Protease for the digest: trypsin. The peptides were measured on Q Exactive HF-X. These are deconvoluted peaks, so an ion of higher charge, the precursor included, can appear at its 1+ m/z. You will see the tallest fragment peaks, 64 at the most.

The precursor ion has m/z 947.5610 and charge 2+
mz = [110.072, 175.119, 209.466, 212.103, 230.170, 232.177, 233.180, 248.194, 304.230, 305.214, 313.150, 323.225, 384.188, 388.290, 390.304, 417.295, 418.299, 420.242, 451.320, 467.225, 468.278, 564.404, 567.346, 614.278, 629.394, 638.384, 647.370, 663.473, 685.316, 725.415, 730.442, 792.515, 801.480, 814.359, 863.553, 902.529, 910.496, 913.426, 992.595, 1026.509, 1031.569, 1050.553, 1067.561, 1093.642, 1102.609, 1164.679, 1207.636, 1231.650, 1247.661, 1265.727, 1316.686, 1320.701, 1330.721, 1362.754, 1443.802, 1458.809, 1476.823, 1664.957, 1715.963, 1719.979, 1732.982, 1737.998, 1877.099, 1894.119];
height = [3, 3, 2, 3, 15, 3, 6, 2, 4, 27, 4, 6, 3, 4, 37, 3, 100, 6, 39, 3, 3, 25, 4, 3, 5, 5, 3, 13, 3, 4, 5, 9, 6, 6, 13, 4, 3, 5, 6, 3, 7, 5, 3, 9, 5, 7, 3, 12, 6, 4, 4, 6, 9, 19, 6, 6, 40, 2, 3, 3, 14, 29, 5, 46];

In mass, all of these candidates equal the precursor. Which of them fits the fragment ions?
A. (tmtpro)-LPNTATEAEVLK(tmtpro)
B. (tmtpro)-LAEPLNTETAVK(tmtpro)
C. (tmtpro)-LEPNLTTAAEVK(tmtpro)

Answer: A

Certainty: 0.99
Identified fragments: y1 +K(tmtpro) at 451.320, y2 +L at 564.404, y3 +V at 663.473, y4 +E at 792.515, y5 +A at 863.553, y6 +E at 992.595, y7 +T at 1093.642, y8 +A at 1164.679, y9 +T at 1265.727, y11 +PN at 1476.823, b1 +(tmtpro)-L at 418.299, b3 +PN at 629.394, b4 +T at 730.442, b5 +A at 801.480, b6 +T at 902.529, b7 +E at 1031.569, b8 +A at 1102.609, b9 +E at 1231.650, b10 +V at 1330.721, b11 +L at 1443.802, y10-NH3 at 1362.754, y11-H2O at 1458.809, a1 at 390.304, precursor at 1894.119, internal PN at 212.103, internal PNT at 313.150, internal PNTA at 384.188, internal PNTATE at 614.278, whole tag at 305.214